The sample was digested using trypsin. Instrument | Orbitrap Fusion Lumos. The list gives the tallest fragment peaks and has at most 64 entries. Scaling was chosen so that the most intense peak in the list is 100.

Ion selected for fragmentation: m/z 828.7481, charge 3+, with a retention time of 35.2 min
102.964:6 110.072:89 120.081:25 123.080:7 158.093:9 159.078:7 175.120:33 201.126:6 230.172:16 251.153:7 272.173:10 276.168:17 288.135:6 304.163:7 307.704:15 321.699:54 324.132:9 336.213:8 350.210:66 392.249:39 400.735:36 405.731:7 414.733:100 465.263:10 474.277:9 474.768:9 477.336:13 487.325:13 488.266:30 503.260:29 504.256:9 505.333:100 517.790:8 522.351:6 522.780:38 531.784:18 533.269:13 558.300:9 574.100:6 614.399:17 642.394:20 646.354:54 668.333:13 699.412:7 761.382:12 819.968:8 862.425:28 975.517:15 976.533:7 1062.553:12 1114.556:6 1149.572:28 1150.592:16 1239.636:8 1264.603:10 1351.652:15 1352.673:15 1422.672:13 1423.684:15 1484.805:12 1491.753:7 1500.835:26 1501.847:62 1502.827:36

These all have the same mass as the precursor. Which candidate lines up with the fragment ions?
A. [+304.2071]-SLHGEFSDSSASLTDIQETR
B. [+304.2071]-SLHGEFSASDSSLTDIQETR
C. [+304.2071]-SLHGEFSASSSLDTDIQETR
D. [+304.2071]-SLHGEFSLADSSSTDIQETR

B; [+304.2071]-SLHGEFSASDSSLTDIQETR.

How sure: 99%
What each peak is:
110.07,H immonium
120.08,F immonium
158.09,y(1)-NH3
159.08,int SA
175.12,y(1)
201.13,int SL
251.15,int LH
276.17,y(2)
321.70,b(3)++
324.13,int HGE
350.21,b(4)++
392.25,b(1)
405.73,b(5)-H2O++
414.73,b(5)++
477.34,a(2)
487.33,b(2)-H2O
488.27,b(6)++
505.33,b(2)
522.78,b(7)-H2O++
531.78,b(7)++
533.27,y(4)
558.30,b(8)-H2O++
614.40,a(3)
642.39,b(3)
646.35,y(5)
668.33,b(10)++
699.41,b(4)
761.38,y(6)
862.43,y(7)
975.52,b(6)
1062.55,b(7)
1149.57,y(10)
1264.60,y(11)
1351.65,y(12)
1422.67,b(11)
1423.68,b(11) M+1